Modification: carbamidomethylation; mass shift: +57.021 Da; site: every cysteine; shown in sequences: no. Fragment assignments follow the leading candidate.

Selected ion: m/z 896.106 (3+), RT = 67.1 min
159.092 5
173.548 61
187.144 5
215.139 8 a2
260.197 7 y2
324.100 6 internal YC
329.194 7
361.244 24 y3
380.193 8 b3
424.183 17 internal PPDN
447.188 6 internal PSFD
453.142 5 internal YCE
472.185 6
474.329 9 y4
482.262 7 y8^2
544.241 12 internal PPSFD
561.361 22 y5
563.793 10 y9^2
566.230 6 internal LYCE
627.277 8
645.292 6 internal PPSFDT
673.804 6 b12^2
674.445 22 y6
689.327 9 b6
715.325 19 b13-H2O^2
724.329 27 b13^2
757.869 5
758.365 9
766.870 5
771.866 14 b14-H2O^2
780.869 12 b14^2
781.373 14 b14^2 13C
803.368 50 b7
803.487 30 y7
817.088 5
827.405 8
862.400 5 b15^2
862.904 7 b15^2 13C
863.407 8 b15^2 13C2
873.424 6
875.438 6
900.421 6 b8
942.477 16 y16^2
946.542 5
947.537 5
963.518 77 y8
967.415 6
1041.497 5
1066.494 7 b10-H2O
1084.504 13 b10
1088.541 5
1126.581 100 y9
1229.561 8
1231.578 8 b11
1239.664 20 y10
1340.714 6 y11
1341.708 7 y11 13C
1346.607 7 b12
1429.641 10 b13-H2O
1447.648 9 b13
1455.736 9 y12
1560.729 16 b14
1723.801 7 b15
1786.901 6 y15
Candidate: LEHPPDNPPSFDTLYCEISITLK
ID confidence: high, 99%
Chemical formula: C121H184N28O39S | Matched intensity: 80% | Backbone bonds with an ion: 16 of 22 | Source protein: Cis-aconitate decarboxylase (Acod1, P54987) | Position in protein: 372-394 | Observed mass: 2685.296 Da | Order taken from the database: L1-H3, P4-D6, P9-S10, L22-K23

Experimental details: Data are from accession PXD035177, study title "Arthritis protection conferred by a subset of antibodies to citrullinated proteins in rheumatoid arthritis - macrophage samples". Sample origin: Mus musculus. The sample: material: macrophage protein extract; treatment: LPS stimulation overnight; dose: 500 ng/ml LPS; extract: immunoprecipitation with biotinylated monoclonal antibody. Proteins were proteolysed with trypsin. The fragmentation method was HCD, and the measurements were made on Orbitrap Fusion Lumos.